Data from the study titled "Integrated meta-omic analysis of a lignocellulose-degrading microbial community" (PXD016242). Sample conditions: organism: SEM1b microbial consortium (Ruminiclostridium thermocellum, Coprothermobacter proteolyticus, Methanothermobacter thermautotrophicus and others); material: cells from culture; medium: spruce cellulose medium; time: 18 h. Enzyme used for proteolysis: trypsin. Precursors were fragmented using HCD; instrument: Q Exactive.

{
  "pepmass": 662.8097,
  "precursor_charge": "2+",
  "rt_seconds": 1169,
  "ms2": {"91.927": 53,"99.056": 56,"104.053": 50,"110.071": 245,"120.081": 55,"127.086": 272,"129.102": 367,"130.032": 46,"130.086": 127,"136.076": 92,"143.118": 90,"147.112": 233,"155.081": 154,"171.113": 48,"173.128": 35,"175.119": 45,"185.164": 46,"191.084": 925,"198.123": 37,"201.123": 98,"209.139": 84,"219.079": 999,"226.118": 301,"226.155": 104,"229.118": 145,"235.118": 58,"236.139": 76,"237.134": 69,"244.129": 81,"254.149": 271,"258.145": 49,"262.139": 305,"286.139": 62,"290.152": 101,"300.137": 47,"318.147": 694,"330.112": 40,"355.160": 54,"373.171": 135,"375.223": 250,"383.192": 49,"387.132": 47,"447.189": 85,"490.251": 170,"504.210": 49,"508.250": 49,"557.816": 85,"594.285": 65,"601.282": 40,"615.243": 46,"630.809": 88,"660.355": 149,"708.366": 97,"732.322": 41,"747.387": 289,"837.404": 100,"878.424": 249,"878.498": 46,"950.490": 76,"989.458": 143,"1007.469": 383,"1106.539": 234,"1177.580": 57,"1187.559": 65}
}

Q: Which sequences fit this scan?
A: M(+15.99)AVEMSGLDLDK 0.99

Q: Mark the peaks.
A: y1 = 147.112, y2 = 262.139, y3 = 375.223, y4 = 490.251, y6 = 660.355, y7 = 747.387, y8 = 878.424, y9 = 1007.469, y10 = 1106.539, y11 = 1177.580, b2 = 219.079, b3 = 318.147, b4 = 447.189, y1-H2O = 129.102, y1-NH3 = 130.086, y2-H2O = 244.129, y9-H2O = 989.458, b2-CH4SO = 155.081, b3-CH4SO = 254.149, b3-H2O = 300.137, b4-CH4SO = 383.192, a2 = 191.084, a3 = 290.152, parent-CH4SO++ = 630.809, internal-VE-CO = 201.123, internal-VE = 229.118, internal-SGL = 258.145, internal-GLD = 286.139, internal-SGLD = 373.171, imm M = 104.053
Further peaks fit a co-eluting peptide: GLGHTGGTIDKLESIEGFR (3+, m/z 663.01): b2 = 171.113, y1 = 175.119, y4 = 508.250, y6 = 708.366, y7 = 837.404, y8 = 950.490